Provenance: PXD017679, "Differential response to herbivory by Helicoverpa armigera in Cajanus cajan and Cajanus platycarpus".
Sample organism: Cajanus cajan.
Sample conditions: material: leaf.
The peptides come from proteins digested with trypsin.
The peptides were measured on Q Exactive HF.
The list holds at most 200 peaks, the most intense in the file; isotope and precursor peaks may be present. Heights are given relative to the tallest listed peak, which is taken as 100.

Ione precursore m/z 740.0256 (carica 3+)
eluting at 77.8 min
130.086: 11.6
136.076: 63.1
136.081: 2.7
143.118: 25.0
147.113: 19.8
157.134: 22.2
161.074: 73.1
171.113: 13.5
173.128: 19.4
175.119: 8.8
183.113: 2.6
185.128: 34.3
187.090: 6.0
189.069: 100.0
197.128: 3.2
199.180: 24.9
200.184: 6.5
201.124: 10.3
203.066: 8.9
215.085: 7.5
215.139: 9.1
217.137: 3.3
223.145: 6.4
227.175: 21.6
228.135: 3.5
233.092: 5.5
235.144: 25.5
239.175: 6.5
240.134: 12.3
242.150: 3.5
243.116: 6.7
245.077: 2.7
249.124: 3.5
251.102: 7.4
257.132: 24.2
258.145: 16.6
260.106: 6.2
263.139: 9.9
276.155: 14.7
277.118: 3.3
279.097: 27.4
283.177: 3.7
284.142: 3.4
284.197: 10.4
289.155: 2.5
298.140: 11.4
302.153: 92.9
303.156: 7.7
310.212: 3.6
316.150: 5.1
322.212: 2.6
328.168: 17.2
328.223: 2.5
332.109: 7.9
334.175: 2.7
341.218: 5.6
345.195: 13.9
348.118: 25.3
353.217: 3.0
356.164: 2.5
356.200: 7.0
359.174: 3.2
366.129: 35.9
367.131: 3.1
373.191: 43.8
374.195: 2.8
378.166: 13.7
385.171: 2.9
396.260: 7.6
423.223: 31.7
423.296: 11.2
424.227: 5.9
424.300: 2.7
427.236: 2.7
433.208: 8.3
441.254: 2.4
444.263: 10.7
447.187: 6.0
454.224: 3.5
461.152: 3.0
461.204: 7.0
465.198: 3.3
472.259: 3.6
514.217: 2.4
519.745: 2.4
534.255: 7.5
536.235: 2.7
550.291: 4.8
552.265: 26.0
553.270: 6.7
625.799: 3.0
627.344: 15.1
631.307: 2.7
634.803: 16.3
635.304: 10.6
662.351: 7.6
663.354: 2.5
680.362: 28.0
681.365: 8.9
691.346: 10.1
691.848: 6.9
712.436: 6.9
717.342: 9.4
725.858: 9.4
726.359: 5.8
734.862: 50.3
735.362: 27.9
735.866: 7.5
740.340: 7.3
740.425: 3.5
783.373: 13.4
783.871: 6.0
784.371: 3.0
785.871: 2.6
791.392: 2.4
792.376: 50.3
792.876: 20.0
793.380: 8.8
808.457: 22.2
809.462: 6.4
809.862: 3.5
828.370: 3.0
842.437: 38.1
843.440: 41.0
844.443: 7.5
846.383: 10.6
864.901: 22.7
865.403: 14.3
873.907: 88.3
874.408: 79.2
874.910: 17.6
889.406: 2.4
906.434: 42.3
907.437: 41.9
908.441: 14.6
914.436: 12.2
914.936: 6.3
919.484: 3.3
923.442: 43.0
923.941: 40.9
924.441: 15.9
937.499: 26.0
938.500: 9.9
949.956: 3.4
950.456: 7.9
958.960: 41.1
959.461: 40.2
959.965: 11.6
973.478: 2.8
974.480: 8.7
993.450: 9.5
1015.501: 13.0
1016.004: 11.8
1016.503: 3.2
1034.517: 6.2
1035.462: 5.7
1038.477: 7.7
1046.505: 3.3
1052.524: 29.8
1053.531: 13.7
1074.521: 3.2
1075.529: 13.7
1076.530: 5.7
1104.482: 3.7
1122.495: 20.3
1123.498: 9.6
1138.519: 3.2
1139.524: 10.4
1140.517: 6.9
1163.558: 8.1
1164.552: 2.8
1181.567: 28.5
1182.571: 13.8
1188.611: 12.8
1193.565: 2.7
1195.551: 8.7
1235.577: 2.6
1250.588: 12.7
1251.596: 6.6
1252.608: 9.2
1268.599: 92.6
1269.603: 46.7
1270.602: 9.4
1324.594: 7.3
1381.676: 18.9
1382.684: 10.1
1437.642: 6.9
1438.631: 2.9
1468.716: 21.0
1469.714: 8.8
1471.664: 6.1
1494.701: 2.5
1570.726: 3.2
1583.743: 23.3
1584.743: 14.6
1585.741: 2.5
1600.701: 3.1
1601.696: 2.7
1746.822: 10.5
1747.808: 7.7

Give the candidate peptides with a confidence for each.
GMLAVYN(deam)SLSEDEKKEFEK, 99%

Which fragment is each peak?
mz,ion
147.113,y1
276.155,y2
423.223,y3
552.265,y4
680.362,y5
808.457,y6
937.499,y7
1052.524,y8
1181.567,y9
1268.599,y10
634.803,y10++
1381.676,y11
691.346,y11++
1468.716,y12
734.862,y12++
1583.743,y13
792.376,y13++
873.907,y14++
923.442,y15++
958.960,y16++
1015.501,y17++
189.069,b2
302.153,b3
373.191,b4
472.259,b5
950.456,b9
130.086,y1-NH3
258.145,y2-H2O
534.255,y4-H2O
662.351,y5-H2O
919.484,y7-H2O
1034.517,y8-H2O
1163.558,y9-H2O
1250.588,y10-H2O
625.799,y10-H2O++
725.858,y12-H2O++
783.373,y13-H2O++
864.901,y14-H2O++
914.436,y15-H2O++
949.956,y16-H2O++
284.142,b3-H2O
161.074,a2
345.195,a4
444.263,a5
143.118,int. AV-CO
157.134,int. LA-CO
171.113,int. AV
173.128,int. SL-CO
183.113,int. SL-H2O
185.128,int. LA
201.124,int. SL
203.066,int. N(deam)S
235.144,int. VY-CO
245.077,int. ED
249.124,int. EF-CO
251.102,int. YN(deam)-CO
263.139,int. VY
277.118,int. EF
279.097,int. YN(deam)
284.197,int. LAV
298.140,int. N(deam)SL-H2O
316.150,int. N(deam)SL
332.109,int. SED
334.175,int. AVY
348.118,int. YN(deam)S-H2O
366.129,int. YN(deam)S
378.166,int. VYN(deam)
461.152,int. SEDE
465.198,int. VYN(deam)S
136.076,Y immonium
303.156,b3 iso1
367.131,int. YN(deam)S iso1
374.195,b4 iso1
424.227,y3 iso1
553.270,y4 iso1
635.304,y10++ iso1
663.354,y5-H2O iso1
681.365,y5 iso1
691.848,y11++ iso1
726.359,y12-H2O++ iso1
735.362,y12++ iso1
735.866,y12++ iso2
783.871,y13-H2O++ iso1
784.371,y13-H2O++ iso2
792.876,y13++ iso1
793.380,y13++ iso2
809.462,y6 iso1
865.403,y14-H2O++ iso1
874.408,y14++ iso1
874.910,y14++ iso2
914.936,y15-H2O++ iso1
923.941,y15++ iso1
924.441,y15++ iso2
938.500,y7 iso1
959.461,y16++ iso1
959.965,y16++ iso2
1016.004,y17++ iso1
1016.503,y17++ iso2
1053.531,y8 iso1
1164.552,y9-H2O iso1
1182.571,y9 iso1
1251.596,y10-H2O iso1
1252.608,y10-H2O iso2
1269.603,y10 iso1
1270.602,y10 iso2
1382.684,y11 iso1
1469.714,y12 iso1
1584.743,y13 iso1
1585.741,y13 iso2

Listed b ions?
b2, b3, b4, b5 and b9.

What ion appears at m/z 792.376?
Identity of m/z 792.376: y13++ - the last 13 residues (NSLSEDEKKEFEK), charge 2+.